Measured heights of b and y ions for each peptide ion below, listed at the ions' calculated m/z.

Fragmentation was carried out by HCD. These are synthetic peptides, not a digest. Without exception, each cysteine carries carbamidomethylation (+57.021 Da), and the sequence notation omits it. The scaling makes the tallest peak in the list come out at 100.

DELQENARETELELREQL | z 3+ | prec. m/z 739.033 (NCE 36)
x=1315.576 y=1 "b11+" / x=1259.648 y=1 "y10+" / x=1186.533 y=1 "b10+" / x=1130.605 y=2 "y9+" /
x=1050.532 y=1 "y17++" / x=1042.498 y=1 "b17++" / x=1029.557 y=5 "y8+" / x=986.011 y=22 "y16++" /
x=956.443 y=1 "b8+" / x=929.469 y=42 "y15++" / x=913.948 y=1 "b15++" / x=900.515 y=10 "y7+" /
x=865.439 y=44 "y14++" / x=800.918 y=20 "y13++" / x=787.431 y=15 "y6+" / x=743.897 y=7 "y12++" /
x=708.378 y=5 "y11++" / x=658.388 y=24 "y5+" / x=630.328 y=2 "y10++" / x=615.262 y=1 "b5+" /
x=545.304 y=9 "y4+" / x=486.219 y=2 "b4+" / x=389.203 y=1 "y3+" / x=358.161 y=11 "b3+" /
x=260.160 y=2 "y2+" / x=245.077 y=100 "b2+" / x=132.102 y=7 "y1+"

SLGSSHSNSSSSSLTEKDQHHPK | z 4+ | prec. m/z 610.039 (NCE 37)
x=1119.554 y=10 "y9+" / x=1018.506 y=9 "y8+" / x=934.940 y=9 "y17++" / x=891.424 y=9 "y16++" /
x=889.464 y=18 "y7+" / x=834.403 y=6 "y15++" / x=761.369 y=21 "y6+" / x=747.371 y=10 "y13++" /
x=746.344 y=31 "y21+++" / x=703.855 y=6 "y12++" / x=669.316 y=22 "y18+++" / x=656.300 y=8 "b7+" /
x=646.342 y=18 "y5+" / x=560.281 y=11 "y9++" / x=445.236 y=8 "y7++" / x=381.224 y=17 "y3+" /
x=244.166 y=100 "y2+" / x=201.123 y=48 "b2+" / x=147.113 y=7 "y1+"

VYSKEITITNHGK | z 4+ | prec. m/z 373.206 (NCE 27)
x=1012.542 y=7 "y9+" / x=883.500 y=5 "y8+" / x=770.416 y=22 "y7+" / x=669.368 y=33 "y6+" /
x=614.338 y=15 "y11++" / x=607.309 y=2 "b5+" / x=570.822 y=7 "y10++" / x=556.284 y=100 "y5+" /
x=506.775 y=1 "y9++" / x=464.249 y=16 "y12+++" / x=455.236 y=22 "y4+" / x=442.253 y=2 "y8++" /
x=409.895 y=11 "y11+++" / x=385.711 y=11 "y7++" / x=380.884 y=2 "y10+++" / x=350.171 y=1 "b3+" /
x=341.193 y=23 "y3+" / x=335.188 y=13 "y6++" / x=278.646 y=13 "y5++" / x=263.139 y=5 "b2+" /
x=204.134 y=8 "y2+" / x=171.100 y=2 "y3++" / x=147.113 y=6 "y1+"

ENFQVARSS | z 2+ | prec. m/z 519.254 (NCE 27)
x=908.458 y=2 "y8+" / x=845.426 y=3 "b7+" / x=794.416 y=44 "y7+" / x=689.325 y=1 "b6+" /
x=647.347 y=58 "y6+" / x=618.288 y=2 "b5+" / x=519.289 y=100 "y5+" / x=466.733 y=1 "b8++" /
x=454.733 y=1 "y8++" / x=423.217 y=1 "b7++" / x=420.220 y=97 "y4+" / x=397.711 y=10 "y7++" /
x=391.161 y=9 "b3+" / x=349.183 y=23 "y3+" / x=324.177 y=2 "y6++" / x=244.093 y=30 "b2+" /
x=193.082 y=6 "y2+" / x=106.050 y=2 "y1+"

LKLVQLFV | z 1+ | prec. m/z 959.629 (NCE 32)
x=846.545 y=4 "y7+" / x=842.550 y=54 "b7+" / x=695.481 y=100 "b6+" / x=582.397 y=66 "b5+" /
x=506.297 y=23 "y4+" / x=454.339 y=25 "b4+" / x=378.239 y=9 "y3+" / x=355.270 y=50 "b3+" /
x=265.155 y=19 "y2+" / x=242.186 y=59 "b2+"

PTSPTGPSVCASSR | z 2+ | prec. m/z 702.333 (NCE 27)
x=1306.606 y=7 "y13+" / x=1205.558 y=28 "y12+" / x=1118.526 y=77 "y11+" / x=1021.473 y=14 "y10+" /
x=920.425 y=26 "y9+" / x=863.404 y=31 "y8+" / x=603.283 y=89 "y12++" / x=580.251 y=6 "y5+" /
x=559.767 y=100 "y11++" / x=286.140 y=26 "b3+" / x=199.108 y=21 "b2+"

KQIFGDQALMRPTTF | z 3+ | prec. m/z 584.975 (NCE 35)
x=1001.541 y=4 "b9+" / x=936.497 y=26 "y8+" / x=888.457 y=29 "b8+" / x=865.460 y=65 "y7+" /
x=817.420 y=25 "b7+" / x=794.419 y=4 "b14++" / x=752.376 y=100 "y6+" / x=743.895 y=6 "b13++" /
x=689.362 y=29 "b6+" / x=644.845 y=4 "b11++" / x=621.336 y=21 "y5+" / x=574.335 y=8 "b5+" /
x=517.313 y=14 "b4+" / x=465.234 y=13 "y4+" / x=444.732 y=6 "b8++" / x=409.214 y=3 "b7++" /
x=370.245 y=26 "b3+" / x=345.184 y=5 "b6++" / x=267.134 y=15 "y2+" / x=257.161 y=8 "b2+" /
x=166.086 y=58 "y1+"

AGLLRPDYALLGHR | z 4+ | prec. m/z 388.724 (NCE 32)
x=1041.548 y=2 "y9+" / x=957.515 y=5 "b9+" / x=944.495 y=2 "y8+" / x=886.478 y=33 "b8+" /
x=829.468 y=23 "y7+" / x=723.415 y=6 "b7+" / x=689.385 y=1 "b13++" / x=666.405 y=10 "y6+" /
x=655.870 y=18 "y11++" / x=599.328 y=3 "y10++" / x=595.367 y=49 "y5+" / x=521.277 y=2 "y9++" /
x=511.335 y=2 "b5+" / x=482.283 y=100 "y4+" / x=479.261 y=1 "b9++" / x=443.743 y=6 "b8++" /
x=437.582 y=1 "y11+++" / x=415.238 y=2 "y7++" / x=369.199 y=94 "y3+" / x=333.706 y=1 "y6++" /
x=312.178 y=10 "y2+" / x=298.187 y=3 "y5++" / x=256.171 y=1 "b5++" / x=242.150 y=4 "b3+" /
x=241.645 y=9 "y4++" / x=185.103 y=4 "y3++" / x=175.119 y=29 "y1+" / x=156.593 y=5 "y2++" /
x=129.066 y=8 "b2+"